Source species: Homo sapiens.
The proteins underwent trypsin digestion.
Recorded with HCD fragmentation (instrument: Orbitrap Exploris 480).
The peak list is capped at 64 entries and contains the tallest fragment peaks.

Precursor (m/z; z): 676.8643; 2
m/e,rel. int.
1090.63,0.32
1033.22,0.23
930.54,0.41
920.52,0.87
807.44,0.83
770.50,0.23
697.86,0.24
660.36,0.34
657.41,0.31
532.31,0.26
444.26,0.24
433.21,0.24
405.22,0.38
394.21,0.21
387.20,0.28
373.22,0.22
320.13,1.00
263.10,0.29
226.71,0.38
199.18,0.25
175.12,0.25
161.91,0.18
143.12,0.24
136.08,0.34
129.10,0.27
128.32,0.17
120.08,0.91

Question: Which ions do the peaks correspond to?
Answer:
532.31	y5
660.36	y6
807.44	y7
920.52	y8
1090.63	y10
263.10	b2
320.13	b3
433.21	b4
129.10	y1-H2O
405.22	a4
120.08	F immonium

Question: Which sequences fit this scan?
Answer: FDGIIFQGQSLK
Probability correct: 99%

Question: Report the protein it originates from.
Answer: Splicing factor U2AF 65 kDa subunit (U2AF2, P26368), residues 214 to 225.

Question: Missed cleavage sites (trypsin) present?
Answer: No missed sites.